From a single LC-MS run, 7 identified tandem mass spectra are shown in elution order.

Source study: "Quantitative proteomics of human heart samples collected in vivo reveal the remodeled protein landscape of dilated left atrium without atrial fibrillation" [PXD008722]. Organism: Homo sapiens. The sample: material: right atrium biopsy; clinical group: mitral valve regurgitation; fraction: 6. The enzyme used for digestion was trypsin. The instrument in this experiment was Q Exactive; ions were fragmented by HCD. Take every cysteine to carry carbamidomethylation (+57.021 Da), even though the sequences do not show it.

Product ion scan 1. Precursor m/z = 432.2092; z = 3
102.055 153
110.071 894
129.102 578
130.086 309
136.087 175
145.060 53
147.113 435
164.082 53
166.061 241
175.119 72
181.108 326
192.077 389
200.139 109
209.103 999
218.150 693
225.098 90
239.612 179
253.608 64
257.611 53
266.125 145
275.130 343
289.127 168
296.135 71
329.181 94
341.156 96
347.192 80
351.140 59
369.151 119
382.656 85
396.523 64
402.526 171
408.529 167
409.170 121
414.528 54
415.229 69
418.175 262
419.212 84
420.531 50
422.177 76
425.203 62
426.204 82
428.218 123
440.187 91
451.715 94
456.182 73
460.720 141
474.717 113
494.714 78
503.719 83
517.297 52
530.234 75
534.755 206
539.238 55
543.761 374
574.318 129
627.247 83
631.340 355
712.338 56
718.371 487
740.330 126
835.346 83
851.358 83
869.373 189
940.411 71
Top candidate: AHSGSHSGGGLEAK (99%)
Fragment assignments: [(102.055, "imm E"), (110.071, "imm H"), (129.102, "y1-H2O+"), (130.086, "y1-NH3+"), (145.060, "internal-SG"), (147.113, "y1+"), (181.108, "a2+"), (200.139, "y2-H2O+"), (209.103, "b2+"), (218.150, "y2+"), (225.098, "internal-HS"), (289.127, "b6++"), (296.135, "b3+"), (329.181, "y3-H2O+"), (347.192, "y3+"), (369.151, "internal-HSGS"), (408.529, "y13+++"), (409.170, "b10-H2O++"), (418.175, "b10++"), (419.212, "y9-H2O++"), (422.177, "b5-H2O+"), (426.204, "prec-H2O+++"), (428.218, "y9++"), (440.187, "b5+"), (474.717, "b11++"), (517.297, "y5+"), (530.234, "b12-H2O++"), (534.755, "y12-H2O++"), (539.238, "b12++"), (543.761, "y12++"), (574.318, "y6+"), (631.340, "y7+"), (718.371, "y8+"), (835.346, "b10+")]

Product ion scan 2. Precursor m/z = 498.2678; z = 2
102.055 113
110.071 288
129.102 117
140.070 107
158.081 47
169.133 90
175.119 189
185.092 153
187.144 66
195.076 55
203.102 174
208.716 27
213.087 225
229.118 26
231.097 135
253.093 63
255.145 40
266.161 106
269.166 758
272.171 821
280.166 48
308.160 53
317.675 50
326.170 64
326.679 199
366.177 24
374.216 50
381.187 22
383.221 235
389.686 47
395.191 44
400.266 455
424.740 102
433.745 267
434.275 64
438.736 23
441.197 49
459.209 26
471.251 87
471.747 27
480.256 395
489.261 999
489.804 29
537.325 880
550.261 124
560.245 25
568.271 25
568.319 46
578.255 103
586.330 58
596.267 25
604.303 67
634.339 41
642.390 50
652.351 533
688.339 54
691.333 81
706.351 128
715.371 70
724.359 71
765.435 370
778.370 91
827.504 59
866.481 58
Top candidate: ETLDHKPR (99%)
Fragment assignments: [(102.055, "a1+"), (110.071, "imm H"), (175.119, "y1+"), (203.102, "a2+"), (213.087, "b2-H2O+"), (229.118, "internal-LD"), (231.097, "b2+"), (253.093, "internal-DH"), (255.145, "y2-NH3+"), (266.161, "internal-HK"), (269.166, "y4++"), (272.171, "y2+"), (317.675, "y5-H2O++"), (326.170, "b3-H2O+"), (326.679, "y5++"), (366.177, "internal-LDH"), (374.216, "y6-H2O++"), (381.187, "internal-DHK"), (383.221, "y6++"), (400.266, "y3+"), (424.740, "y7-H2O++"), (433.745, "y7++"), (441.197, "b4-H2O+"), (459.209, "b4+"), (489.261, "prec-H2O++"), (537.325, "y4+"), (568.271, "a5+"), (578.255, "b5-H2O+"), (596.267, "b5+"), (634.339, "y5-H2O+"), (652.351, "y5+"), (706.351, "b6-H2O+"), (724.359, "b6+"), (765.435, "y6+"), (866.481, "y7+")]

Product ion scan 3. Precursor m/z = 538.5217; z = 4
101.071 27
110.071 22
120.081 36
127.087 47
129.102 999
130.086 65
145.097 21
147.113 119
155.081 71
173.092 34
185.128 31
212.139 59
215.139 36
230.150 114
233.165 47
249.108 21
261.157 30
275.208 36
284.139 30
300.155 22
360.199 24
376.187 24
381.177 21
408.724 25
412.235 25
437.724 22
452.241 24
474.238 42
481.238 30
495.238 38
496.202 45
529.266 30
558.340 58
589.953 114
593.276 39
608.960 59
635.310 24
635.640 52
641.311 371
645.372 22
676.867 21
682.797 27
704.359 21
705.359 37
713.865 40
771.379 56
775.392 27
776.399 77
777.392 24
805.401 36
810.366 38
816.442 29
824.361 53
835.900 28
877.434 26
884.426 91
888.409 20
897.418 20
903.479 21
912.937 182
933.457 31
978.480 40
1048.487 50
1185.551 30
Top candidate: TKPGPEDKLHDQCSPWKK (99%)
Fragment assignments: [(101.071, "imm Q"), (110.071, "imm H"), (127.087, "internal-PG-CO"), (129.102, "y1-H2O+"), (130.086, "y1-NH3+"), (147.113, "y1+"), (155.081, "internal-PG"), (212.139, "b2-H2O+"), (230.150, "b2+"), (275.208, "y2+"), (284.139, "internal-PW"), (381.177, "internal-PGPE"), (412.235, "internal-PWK"), (481.238, "y16++++"), (496.202, "internal-PGPED"), (558.340, "y4+"), (589.953, "y14+++"), (593.276, "y9++"), (608.960, "y15+++"), (641.311, "y16+++"), (645.372, "y5+"), (705.359, "y11-NH3++"), (713.865, "y11++"), (771.379, "y12++"), (805.401, "y6+"), (835.900, "y13++"), (884.426, "y14++"), (912.937, "y15++"), (933.457, "y7+"), (1048.487, "y8+"), (1185.551, "y9+")]

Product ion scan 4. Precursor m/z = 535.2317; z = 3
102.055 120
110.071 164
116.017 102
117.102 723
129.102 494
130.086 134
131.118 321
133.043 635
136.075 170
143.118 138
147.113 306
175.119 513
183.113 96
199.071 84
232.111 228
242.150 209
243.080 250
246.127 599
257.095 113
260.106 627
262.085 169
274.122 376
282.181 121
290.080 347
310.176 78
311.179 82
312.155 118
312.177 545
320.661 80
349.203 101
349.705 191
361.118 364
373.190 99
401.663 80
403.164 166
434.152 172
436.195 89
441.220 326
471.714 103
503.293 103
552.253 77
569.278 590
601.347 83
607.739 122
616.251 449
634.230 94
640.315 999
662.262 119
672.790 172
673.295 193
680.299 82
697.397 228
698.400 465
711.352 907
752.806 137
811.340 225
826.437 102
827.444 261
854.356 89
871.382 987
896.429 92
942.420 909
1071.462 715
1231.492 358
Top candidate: VCLCEACAAQEHR (99%)
Fragment assignments: [(102.055, "imm E"), (110.071, "imm H"), (133.043, "imm C(cam)"), (175.119, "y1+"), (232.111, "a2+"), (246.127, "internal-CL-CO"), (260.106, "b2+"), (262.085, "internal-CE-CO"), (274.122, "internal-CL"), (290.080, "internal-CE"), (312.177, "y2+"), (320.661, "y5++"), (361.118, "internal-CEA"), (373.190, "b3+"), (403.164, "internal-LCE"), (434.152, "internal-CLC"), (436.195, "y7++"), (441.220, "y3+"), (471.714, "y8++"), (552.253, "y4-NH3+"), (569.278, "y4+"), (607.739, "y10-NH3++"), (616.251, "y10++"), (640.315, "y5+"), (662.262, "b5+"), (672.790, "y11++"), (673.295, "y11++ isotope"), (711.352, "y6+"), (752.806, "y12++"), (854.356, "y7-NH3+"), (871.382, "y7+"), (942.420, "y8+"), (1071.462, "y9+"), (1231.492, "y10+")]

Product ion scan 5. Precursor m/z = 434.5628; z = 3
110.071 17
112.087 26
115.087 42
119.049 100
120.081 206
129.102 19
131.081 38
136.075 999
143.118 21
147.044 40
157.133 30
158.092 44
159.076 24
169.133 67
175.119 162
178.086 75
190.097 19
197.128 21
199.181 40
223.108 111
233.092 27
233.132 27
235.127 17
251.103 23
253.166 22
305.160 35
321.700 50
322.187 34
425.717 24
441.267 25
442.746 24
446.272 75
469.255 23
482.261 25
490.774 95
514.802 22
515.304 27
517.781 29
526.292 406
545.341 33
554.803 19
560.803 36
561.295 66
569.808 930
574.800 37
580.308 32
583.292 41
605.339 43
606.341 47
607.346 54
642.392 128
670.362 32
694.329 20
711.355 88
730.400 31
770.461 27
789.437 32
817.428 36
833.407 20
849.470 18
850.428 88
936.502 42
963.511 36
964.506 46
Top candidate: YSALRQNFFR (99%)
Fragment assignments: [(112.087, "imm R-NH3"), (120.081, "imm F"), (131.081, "internal-SA-CO"), (136.075, "imm Y"), (158.092, "y1-NH3+"), (159.076, "internal-SA"), (175.119, "y1+"), (223.108, "a2+"), (233.092, "b2-H2O+"), (251.103, "b2+"), (305.160, "y2-NH3+"), (322.187, "y2+"), (425.717, "y6-NH3++"), (469.255, "y3+"), (482.261, "y7-NH3++"), (490.774, "y7++"), (517.781, "y8-NH3++"), (526.292, "y8++"), (560.803, "y9-H2O++"), (561.295, "y9-NH3++"), (569.808, "y9++"), (583.292, "y4+"), (694.329, "y5-NH3+"), (711.355, "y5+"), (850.428, "y6-NH3+"), (963.511, "y7-NH3+")]

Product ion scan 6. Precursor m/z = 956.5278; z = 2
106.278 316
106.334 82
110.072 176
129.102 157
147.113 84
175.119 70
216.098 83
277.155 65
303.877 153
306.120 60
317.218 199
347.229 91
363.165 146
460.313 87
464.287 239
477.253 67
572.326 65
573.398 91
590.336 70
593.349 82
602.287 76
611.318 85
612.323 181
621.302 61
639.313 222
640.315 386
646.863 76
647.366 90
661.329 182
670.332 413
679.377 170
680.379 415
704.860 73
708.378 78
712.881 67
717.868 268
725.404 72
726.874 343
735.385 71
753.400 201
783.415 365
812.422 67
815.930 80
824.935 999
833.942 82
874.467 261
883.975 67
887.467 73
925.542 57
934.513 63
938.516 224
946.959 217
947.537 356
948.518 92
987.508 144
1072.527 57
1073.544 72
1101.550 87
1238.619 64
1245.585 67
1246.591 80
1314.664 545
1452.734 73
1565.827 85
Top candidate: ARTEIISTDNHTLLTVK (99%)
Fragment assignments: [(110.072, "imm H"), (129.102, "y1-H2O+"), (147.113, "y1+"), (347.229, "y3+"), (460.313, "y4+"), (573.398, "y5+"), (661.329, "b12-H2O++"), (670.332, "b12++"), (717.868, "b13-H2O++"), (726.874, "b13++"), (783.415, "b14++"), (824.935, "b15-H2O++"), (833.942, "b15++"), (874.467, "b16-H2O++"), (925.542, "y8+"), (987.508, "b9+"), (1101.550, "b10+"), (1238.619, "b11+"), (1452.734, "b13+"), (1565.827, "b14+")]

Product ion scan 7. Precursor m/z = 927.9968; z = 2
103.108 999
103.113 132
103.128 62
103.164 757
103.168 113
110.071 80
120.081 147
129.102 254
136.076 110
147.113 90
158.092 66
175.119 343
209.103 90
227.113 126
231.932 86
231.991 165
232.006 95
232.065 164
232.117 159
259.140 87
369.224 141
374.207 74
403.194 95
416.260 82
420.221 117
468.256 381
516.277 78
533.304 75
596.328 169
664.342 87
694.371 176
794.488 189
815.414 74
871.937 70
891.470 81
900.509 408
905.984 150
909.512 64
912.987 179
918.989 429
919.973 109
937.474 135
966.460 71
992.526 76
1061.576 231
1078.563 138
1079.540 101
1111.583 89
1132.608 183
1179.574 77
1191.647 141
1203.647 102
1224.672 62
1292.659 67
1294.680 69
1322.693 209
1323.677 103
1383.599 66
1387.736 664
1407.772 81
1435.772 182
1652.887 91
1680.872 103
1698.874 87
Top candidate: (pyro)-QISRPSAAGINLMIGSTR (99%)
Fragment assignments: [(158.092, "y1-NH3+"), (175.119, "y1+"), (259.140, "y2-NH3+"), (403.194, "y4-NH3+"), (420.221, "y4+"), (468.256, "b4+"), (516.277, "y5-NH3+"), (533.304, "y5+"), (596.328, "b12++"), (664.342, "y6+"), (694.371, "y14++"), (891.470, "y8+"), (918.989, "prec-H2O++"), (1061.576, "y10+"), (1078.563, "b11+"), (1132.608, "y11+"), (1191.647, "b12+"), (1203.647, "y12+"), (1322.693, "b13+"), (1387.736, "y14+"), (1407.772, "a14+"), (1435.772, "b14+"), (1652.887, "a17+"), (1680.872, "b17+")]